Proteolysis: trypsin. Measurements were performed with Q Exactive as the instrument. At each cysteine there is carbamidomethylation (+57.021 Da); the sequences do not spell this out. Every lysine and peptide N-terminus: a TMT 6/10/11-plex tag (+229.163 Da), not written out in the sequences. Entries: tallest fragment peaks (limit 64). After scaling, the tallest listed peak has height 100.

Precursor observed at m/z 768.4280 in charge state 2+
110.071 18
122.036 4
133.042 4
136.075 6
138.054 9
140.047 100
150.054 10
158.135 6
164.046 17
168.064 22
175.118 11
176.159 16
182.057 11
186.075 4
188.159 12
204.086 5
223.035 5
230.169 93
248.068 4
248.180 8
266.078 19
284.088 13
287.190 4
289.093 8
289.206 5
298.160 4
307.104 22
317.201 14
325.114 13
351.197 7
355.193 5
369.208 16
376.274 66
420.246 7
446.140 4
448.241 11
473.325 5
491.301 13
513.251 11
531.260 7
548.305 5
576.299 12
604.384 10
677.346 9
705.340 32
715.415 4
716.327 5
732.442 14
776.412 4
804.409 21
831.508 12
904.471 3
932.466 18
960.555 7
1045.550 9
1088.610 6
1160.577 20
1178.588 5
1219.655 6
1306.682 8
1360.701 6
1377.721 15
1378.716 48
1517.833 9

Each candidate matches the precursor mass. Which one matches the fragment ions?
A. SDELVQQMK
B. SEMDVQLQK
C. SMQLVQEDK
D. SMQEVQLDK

D fits best. b and y ions with a match: 4 for A, 4 for B, 10 for C and 16 for D.

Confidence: 99%
Fragment ions:
| m/z | ion |
|---|---|
| 230.17 | tag ion |
| 289.21 | a1 |
| 317.20 | b1 |
| 376.27 | y1 |
| 420.25 | a2 |
| 448.24 | b2 |
| 491.30 | y2 |
| 548.31 | a3 |
| 576.30 | b3 |
| 604.38 | y3 |
| 677.35 | a4 |
| 705.34 | b4 |
| 715.42 | y4-NH3 |
| 732.44 | y4 |
| 776.41 | a5 |
| 804.41 | b5 |
| 831.51 | y5 |
| 904.47 | a6 |
| 932.47 | b6 |
| 960.56 | y6 |
| 1045.55 | b7 |
| 1088.61 | y7 |
| 1160.58 | b8 |
| 1219.66 | y8 |